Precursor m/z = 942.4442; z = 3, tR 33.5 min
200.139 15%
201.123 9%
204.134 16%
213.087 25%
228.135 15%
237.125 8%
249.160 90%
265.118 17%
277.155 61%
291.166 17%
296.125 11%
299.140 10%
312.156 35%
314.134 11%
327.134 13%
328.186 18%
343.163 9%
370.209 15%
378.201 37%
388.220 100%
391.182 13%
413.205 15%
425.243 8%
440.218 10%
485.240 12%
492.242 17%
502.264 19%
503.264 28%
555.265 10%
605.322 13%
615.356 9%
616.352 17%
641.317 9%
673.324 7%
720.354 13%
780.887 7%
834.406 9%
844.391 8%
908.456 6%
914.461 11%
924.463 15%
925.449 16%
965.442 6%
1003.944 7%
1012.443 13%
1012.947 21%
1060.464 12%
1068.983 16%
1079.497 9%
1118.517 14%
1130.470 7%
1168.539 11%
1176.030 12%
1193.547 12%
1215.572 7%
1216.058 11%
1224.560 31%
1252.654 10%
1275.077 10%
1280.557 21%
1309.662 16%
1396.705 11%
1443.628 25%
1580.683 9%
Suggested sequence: IYTPDVITDLNHYSNNMNDLNSSGK - 0.99
PTMs: none
Formula: C120H185N33O44S
Mass error: +4.7 ppm
Explained intensity: 62%
Bonds covered: 17 of 24
Fragment assignments: 249.160 = a(2), 277.155 = b(2), 378.201 = b(3), 312.156 = internal-PDV, 1224.560 = b(21)(2+), 213.087 = internal-PD, 1443.628 = y(13), 1280.557 = y(12), 1012.947 = y(18)(2+) isotope, 328.186 = internal-DVI, 492.242 = y(5), 291.166 = y(3), 265.118 = internal-YT, 204.134 = y(2), 1068.983 = y(19)(2+), 413.205 = internal-TPDV, 200.139 = internal-LN-CO, 228.135 = internal-LN, 1118.517 = y(20)(2+), 605.322 = y(6), 1012.443 = y(18)(2+), 720.354 = y(7), 1176.030 = y(21)(2+), 1060.464 = y(19)-NH3(2+), 314.134 = internal-TPD, 1216.058 = b(21)-NH3(2+), 296.125 = internal-TPD-H2O, 1275.077 = y(23)(2+), 834.406 = y(8), 343.163 = internal-DLN, 641.317 = internal-PDVITD, 1580.683 = y(14), 237.125 = internal-YT-CO, 425.243 = internal-PDVI, 1003.944 = y(18)-NH3(2+), 1215.572 = b(21)-H2O(2+), 965.442 = y(9)

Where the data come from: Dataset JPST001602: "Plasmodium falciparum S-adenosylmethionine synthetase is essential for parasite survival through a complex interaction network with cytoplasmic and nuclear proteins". enzyme=trypsin. The data were collected using HCD fragmentation.